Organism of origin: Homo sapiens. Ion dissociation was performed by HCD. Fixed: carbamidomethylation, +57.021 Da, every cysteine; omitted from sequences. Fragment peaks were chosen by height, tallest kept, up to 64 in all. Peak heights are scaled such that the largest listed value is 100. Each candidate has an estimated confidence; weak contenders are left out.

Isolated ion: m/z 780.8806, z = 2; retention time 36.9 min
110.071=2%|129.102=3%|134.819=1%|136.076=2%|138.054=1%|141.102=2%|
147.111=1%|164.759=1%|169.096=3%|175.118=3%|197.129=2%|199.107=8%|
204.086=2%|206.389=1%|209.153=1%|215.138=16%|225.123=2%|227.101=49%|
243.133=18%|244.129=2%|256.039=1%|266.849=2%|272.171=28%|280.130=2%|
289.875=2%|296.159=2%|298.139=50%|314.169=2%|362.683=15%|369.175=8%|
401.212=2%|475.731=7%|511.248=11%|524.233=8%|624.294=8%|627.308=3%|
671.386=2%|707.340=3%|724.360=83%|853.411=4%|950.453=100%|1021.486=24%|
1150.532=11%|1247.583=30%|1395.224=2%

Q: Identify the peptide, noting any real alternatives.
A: ELAPEAPEPPEEPR
Match confidence: near certain

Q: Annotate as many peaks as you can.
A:
ion	m/z
internal AP-CO	141.10
internal AP	169.10
y1	175.12
internal PE-CO	199.11
a2	215.14
b2-H2O	225.12
internal PE	227.10
b2	243.13
y2	272.17
internal APE-H2O	280.13
b3-H2O	296.16
internal APE	298.14
b3	314.17
internal APEA	369.18
y3	401.21
y8++	475.73
y9++	511.25
internal PEAPE	524.23
y11++	624.29
y5	627.31
y6	724.36
y8	950.45
y9	1021.49
y10	1150.53
y11	1247.58

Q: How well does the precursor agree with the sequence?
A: The calculated value is m/z 780.8807, and the resulting error is -0.1 ppm.